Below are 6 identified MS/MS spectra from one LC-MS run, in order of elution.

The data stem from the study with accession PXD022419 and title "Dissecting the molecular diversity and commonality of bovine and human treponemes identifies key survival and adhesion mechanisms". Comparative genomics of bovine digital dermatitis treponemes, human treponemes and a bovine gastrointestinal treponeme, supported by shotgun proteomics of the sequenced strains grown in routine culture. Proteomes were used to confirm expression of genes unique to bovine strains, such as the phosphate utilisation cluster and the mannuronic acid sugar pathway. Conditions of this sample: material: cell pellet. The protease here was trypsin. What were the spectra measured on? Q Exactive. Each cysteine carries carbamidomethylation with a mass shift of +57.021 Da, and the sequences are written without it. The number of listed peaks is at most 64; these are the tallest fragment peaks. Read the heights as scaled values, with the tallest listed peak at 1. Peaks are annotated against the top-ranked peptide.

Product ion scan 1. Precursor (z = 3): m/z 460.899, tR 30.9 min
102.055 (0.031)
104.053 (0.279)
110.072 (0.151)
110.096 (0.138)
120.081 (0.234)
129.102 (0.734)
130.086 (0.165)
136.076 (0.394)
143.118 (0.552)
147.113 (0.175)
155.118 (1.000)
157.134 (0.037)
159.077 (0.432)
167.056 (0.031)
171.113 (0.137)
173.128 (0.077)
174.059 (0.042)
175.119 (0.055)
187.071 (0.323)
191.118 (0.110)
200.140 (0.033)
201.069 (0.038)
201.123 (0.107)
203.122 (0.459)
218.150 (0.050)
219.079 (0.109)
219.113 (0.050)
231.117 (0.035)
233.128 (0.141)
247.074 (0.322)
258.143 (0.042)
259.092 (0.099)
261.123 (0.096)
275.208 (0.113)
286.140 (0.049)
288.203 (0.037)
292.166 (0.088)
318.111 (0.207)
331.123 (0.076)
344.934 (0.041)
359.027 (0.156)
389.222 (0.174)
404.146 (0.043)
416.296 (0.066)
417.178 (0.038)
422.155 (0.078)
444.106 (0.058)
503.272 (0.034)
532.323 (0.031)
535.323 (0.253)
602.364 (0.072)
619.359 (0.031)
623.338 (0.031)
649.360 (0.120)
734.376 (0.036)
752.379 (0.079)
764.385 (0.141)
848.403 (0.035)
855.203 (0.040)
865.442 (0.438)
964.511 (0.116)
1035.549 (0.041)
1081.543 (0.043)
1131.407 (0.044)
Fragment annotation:
147.113: y1 +K
275.208: y2 +K
535.323: y4 +PY
865.442: y7 +TDN
964.511: y8 +V
1035.549: y9 +A
231.117: b2 +VM
417.178: b4 +DA
129.102: y1-18
130.086: y1-17
203.122: a2
286.140: DAV internal
318.111: MDA internal
331.123: TDN internal
389.222: PYK internal
104.053: immonium M
136.076: immonium Y
Peptide: VMDAVTDNPYKK [confident, 99%]
Calculated monoisotopic mass: 1379.6755 Da

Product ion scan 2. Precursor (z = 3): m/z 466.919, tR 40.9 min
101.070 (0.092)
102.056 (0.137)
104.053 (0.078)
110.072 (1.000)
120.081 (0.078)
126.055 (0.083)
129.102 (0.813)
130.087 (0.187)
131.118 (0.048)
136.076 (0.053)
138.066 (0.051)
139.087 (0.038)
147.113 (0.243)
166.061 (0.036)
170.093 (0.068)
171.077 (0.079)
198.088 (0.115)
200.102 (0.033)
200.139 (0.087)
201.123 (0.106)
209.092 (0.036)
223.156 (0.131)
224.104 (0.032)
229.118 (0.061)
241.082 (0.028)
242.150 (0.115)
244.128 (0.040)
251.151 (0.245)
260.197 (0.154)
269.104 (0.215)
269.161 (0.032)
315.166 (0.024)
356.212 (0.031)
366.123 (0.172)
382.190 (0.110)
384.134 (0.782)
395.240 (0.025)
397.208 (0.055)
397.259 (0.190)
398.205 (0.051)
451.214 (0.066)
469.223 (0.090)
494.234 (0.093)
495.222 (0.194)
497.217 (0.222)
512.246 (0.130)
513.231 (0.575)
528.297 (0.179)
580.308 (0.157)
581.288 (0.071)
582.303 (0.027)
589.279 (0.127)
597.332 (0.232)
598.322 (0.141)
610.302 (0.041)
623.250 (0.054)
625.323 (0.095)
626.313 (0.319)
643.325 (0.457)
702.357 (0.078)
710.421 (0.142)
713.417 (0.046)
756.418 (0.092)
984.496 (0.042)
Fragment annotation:
147.113: y1 +K
260.197: y2 +L
397.259: y3 +H
528.297: y4 +M
643.325: y5 +D
756.418: b7
129.102: y1-18
130.087: y1-17
198.088: b2-18
398.205: b4-17
512.246: b5-18
513.231: b5-17
625.323: b6-18
626.313: b6-17
984.496: b9-18
101.070: a1
200.139: AK internal
201.123: DL-28 internal
223.156: HL-28 internal
229.118: DL internal
244.128: KD internal
251.151: HL internal
315.166: AKD internal
382.190: MHL internal
384.134: DMH internal
497.217: IDMH internal
104.053: immonium M
110.072: immonium H
Peptide: QSAKDLIDMHLK [probable, 90%]
Calculated monoisotopic mass: 1397.7337 Da

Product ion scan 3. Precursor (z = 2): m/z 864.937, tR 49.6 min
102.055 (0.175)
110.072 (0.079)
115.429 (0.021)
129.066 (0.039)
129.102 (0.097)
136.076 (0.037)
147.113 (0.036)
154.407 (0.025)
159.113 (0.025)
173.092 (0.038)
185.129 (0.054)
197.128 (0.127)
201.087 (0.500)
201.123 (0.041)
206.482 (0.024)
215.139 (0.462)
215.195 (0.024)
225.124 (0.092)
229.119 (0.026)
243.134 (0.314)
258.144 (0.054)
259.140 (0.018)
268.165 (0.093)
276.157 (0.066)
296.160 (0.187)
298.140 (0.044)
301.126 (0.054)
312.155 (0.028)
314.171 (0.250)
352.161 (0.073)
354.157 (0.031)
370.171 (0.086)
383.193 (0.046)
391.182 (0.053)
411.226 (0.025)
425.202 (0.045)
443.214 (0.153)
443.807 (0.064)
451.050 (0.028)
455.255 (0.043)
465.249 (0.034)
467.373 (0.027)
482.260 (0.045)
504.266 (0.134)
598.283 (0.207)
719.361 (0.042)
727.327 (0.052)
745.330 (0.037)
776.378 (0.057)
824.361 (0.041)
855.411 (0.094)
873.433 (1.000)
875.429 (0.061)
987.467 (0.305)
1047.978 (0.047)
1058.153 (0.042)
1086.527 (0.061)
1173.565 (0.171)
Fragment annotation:
147.113: y1 +K
276.157: y2 +E
391.182: y3 +D
504.266: y4 +L
719.361: y6 +SQ
776.378: y7 +G
873.433: y8 +P
987.467: y9 +N
1086.527: y10 +V
1173.565: y11 +S
243.134: b2 +EI
314.171: b3 +A
443.214: b4 +E
129.102: y1-18
258.144: y2-18
855.411: y8-18
225.124: b2-18
296.160: b3-18
425.202: b4-18
102.055: a1
215.139: a2
173.092: AE-28 internal
185.129: IA internal
201.087: AE internal
201.123: LS internal
229.119: LD internal
370.171: PGSQ internal
598.283: PGSQLD internal
Peptide: EIAELSVNPGSQLDEK [confident, 99%]
Calculated monoisotopic mass: 1727.8578 Da

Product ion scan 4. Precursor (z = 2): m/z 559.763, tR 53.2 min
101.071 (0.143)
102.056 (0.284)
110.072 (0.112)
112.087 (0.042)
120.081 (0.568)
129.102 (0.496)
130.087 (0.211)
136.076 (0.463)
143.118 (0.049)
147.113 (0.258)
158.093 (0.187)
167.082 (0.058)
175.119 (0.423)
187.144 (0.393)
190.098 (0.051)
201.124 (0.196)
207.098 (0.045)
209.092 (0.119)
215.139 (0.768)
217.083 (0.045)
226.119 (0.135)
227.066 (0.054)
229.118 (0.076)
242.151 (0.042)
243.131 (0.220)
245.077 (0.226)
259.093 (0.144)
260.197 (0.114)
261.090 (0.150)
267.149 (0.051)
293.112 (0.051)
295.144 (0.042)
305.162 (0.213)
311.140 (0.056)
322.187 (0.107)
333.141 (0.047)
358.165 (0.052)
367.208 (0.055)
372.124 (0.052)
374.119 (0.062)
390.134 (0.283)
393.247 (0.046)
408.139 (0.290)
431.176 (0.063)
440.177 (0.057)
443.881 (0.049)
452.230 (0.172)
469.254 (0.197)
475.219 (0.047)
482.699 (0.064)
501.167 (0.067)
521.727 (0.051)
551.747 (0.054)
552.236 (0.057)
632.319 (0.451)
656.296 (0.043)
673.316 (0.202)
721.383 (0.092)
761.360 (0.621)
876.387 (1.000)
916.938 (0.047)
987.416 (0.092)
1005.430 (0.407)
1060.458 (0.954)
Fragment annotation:
175.119: y1 +R
322.187: y2 +F
469.254: y3 +F
632.319: y4 +Y
761.360: y5 +E
876.387: y6 +D
1005.430: y7 +E
243.131: b2 +IE
358.165: b3 +D
158.093: y1-17
305.162: y2-17
452.230: y3-17
987.416: y7-18
215.139: a2
217.083: ED-28 internal
227.066: ED-18 internal
245.077: ED internal
267.149: FF-28 internal
293.112: EY internal
295.144: FF internal
311.140: YF internal
374.119: EDE internal
408.139: DEY internal
102.056: immonium E
112.087: immonium R-17
120.081: immonium F
136.076: immonium Y
Peptide: IEDEYFFR [confident, 99%]
Calculated monoisotopic mass: 1117.5080 Da

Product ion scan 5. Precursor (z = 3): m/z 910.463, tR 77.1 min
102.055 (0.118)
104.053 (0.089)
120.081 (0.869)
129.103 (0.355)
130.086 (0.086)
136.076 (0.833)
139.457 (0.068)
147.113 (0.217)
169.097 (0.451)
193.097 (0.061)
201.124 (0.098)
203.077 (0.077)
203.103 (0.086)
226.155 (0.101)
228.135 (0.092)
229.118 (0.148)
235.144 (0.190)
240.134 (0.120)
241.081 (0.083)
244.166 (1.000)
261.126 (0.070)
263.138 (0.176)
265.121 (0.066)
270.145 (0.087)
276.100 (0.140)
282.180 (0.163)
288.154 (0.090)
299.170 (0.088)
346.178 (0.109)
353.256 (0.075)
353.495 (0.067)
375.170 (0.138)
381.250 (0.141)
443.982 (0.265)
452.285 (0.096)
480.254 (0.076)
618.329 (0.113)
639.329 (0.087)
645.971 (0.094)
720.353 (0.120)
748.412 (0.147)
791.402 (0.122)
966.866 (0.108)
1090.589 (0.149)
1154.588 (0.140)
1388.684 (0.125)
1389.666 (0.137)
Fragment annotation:
147.113: y1 +K
244.166: y2 +P
618.329: y5 +M(+15.99)QV
263.138: b2 +VY
720.353: b6
791.402: b7 +A
129.103: y1-18
130.086: y1-17
226.155: y2-18
346.178: b3-18
235.144: a2
169.097: AP internal
201.124: VE-28 internal
203.103: TT internal
228.135: NI internal
229.118: VE internal
240.134: APA internal
261.126: IM(+15.99) internal
276.100: M(+15.99)Q internal
282.180: IAP internal
299.170: NIA internal
375.170: M(+15.99)QV internal
381.250: PALV internal
102.055: immonium E
104.053: immonium M
120.081: immonium F
136.076: immonium Y
Peptide: VYTENIAPALVEEFGYTTIM(+15.99)QVPK [probable, 90%]
Calculated monoisotopic mass: 2728.3670 Da

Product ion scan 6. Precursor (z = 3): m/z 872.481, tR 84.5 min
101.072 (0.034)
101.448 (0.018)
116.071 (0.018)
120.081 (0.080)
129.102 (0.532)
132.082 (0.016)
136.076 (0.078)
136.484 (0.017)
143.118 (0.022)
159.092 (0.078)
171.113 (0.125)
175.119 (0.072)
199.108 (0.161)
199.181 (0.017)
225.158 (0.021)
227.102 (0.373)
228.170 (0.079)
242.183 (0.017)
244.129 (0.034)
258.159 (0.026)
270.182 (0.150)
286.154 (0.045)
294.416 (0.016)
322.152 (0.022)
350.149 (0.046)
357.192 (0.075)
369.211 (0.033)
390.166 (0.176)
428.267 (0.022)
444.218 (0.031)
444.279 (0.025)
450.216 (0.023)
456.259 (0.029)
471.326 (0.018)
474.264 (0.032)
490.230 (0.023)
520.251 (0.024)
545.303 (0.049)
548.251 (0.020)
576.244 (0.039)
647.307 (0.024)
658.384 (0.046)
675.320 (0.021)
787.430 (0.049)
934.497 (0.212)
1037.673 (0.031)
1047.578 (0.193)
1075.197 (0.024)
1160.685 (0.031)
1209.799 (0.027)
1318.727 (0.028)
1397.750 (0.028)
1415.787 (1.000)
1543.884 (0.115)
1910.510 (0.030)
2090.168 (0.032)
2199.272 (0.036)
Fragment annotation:
175.119: y1 +R
474.264: y4 +GIE
545.303: y5 +A
658.384: y6 +L
787.430: y7 +E
934.497: y8 +F
1047.578: y9 +I
1318.727: y12 +GTI
1415.787: y13 +P
1543.884: y14 +K
286.154: y2-18
456.259: y4-18
101.072: a2
143.118: VA-28 internal
171.113: VA internal
199.108: PE-28 internal
227.102: PE internal
228.170: VK internal
270.182: VAV internal
322.152: YW-28 internal
350.149: YW internal
357.192: WVA internal
369.211: PGTI internal
390.166: PEY internal
520.251: YWVA internal
576.244: PEYW internal
120.081: immonium F
136.076: immonium Y
159.092: immonium W
Peptide: GAPEYWVAVVKPGTIIFELAGIER [probable, 90%]
Calculated monoisotopic mass: 2614.4159 Da